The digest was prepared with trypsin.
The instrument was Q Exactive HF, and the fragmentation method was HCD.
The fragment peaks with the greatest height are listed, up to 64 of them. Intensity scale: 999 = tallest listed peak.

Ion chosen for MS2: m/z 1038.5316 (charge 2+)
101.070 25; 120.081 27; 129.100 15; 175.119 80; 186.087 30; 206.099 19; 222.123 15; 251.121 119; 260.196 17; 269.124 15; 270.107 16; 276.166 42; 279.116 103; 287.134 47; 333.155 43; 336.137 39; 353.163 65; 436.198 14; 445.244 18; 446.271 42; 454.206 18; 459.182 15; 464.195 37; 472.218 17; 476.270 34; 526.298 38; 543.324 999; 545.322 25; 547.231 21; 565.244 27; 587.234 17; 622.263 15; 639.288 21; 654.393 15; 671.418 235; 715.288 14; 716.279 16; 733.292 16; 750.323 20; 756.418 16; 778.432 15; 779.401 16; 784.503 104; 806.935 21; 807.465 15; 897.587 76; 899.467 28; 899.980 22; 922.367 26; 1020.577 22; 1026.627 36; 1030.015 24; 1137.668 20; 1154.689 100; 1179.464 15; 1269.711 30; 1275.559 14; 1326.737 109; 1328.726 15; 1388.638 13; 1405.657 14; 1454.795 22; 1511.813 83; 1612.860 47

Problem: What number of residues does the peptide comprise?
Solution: The peptide is 19 residues long.

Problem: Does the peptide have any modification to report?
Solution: The answer is no.

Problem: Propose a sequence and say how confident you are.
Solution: MFGQTGQGDQELLKPGLTR (very high)

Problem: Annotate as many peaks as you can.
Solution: 175.119 (y1) | 276.166 (y2) | 446.271 (y4) | 543.324 (y5) | 671.418 (y6) | 784.503 (y7) | 897.587 (y8) | 1026.627 (y9) | 1154.689 (y10) | 1269.711 (y11) | 1326.737 (y12) | 1454.795 (y13) | 1511.813 (y14) | 756.418 (y14 2+) | 1612.860 (y15) | 806.935 (y15 2+) | 899.467 (y17 2+) | 279.116 (b2) | 336.137 (b3) | 464.195 (b4) | 565.244 (b5) | 622.263 (b6) | 750.323 (b7) | 922.367 (b9) | 1179.464 (b11) | 526.298 (y5-NH3) | 654.393 (y6-NH3) | 1137.668 (y10-NH3) | 547.231 (b5-H2O) | 733.292 (b7-NH3) | 251.121 (a2) | 436.198 (a4) | 1030.015 (parent-NH3 2+) | 186.087 (internal-GQ) | 269.124 (internal-GQT-H2O) | 287.134 (internal-GQT) | 333.155 (internal-FGQ) | 101.070 (imm(Q)) | 120.081 (imm(F))